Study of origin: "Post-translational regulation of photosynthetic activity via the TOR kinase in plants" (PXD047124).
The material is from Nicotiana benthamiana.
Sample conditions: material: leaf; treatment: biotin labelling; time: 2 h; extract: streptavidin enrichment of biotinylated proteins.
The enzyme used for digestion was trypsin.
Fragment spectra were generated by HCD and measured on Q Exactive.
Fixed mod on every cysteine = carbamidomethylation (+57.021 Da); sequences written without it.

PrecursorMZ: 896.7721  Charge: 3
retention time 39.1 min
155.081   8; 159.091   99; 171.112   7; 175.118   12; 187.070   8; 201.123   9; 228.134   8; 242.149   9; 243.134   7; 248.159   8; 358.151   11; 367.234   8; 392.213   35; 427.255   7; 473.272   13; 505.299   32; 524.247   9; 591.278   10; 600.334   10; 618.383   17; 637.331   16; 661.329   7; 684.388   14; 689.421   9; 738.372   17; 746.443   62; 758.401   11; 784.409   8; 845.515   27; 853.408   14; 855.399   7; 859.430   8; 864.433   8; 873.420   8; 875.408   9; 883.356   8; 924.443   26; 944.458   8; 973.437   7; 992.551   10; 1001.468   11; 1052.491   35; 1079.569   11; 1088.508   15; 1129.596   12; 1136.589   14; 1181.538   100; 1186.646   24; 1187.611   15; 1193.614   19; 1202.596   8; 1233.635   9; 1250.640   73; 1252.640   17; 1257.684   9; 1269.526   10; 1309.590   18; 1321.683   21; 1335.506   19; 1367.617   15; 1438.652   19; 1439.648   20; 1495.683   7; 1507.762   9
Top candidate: DAVTHLTDAQEWAGGGSM[+15.9949]VGAILGSTK [near certain]
Modifications: oxidation on M18 | Calculated monoisotopic mass: 2687.2861 Da | Share of listed intensity explained: 73% | Bonds covered: 21 of 26 | Neutral mass: 2687.294 Da | Order not fixed by the main ion series: D1-A2, V3-H5, G24-S25, T26-K27
Identified fragments: 1181.538 -> b11, 159.091 -> W immonium, 1250.640 -> y14, 746.443 -> y8, 1052.491 -> b10, 392.213 -> y4, 505.299 -> y5, 845.515 -> y9, 924.443 -> b9, 1186.646 -> y14-CH4SO, 1321.683 -> y15, 1439.648 -> b13 iso1, 1438.652 -> b13, 1193.614 -> y13, 618.383 -> y6, 738.372 -> b7, 637.331 -> b6, 1367.617 -> b12, 1136.589 -> y12, 853.408 -> b8, 1079.569 -> y11, 591.278 -> b11++, 992.551 -> y10, 524.247 -> b5, 242.149 -> internal GAI, 1257.684 -> y15-CH4SO, 1233.635 -> y14-NH3, 689.421 -> y7, 1507.762 -> y16, 201.123 -> internal VT, 228.134 -> internal VGA, 248.159 -> y2, 187.070 -> b2, 1495.683 -> b14, 171.112 -> internal AV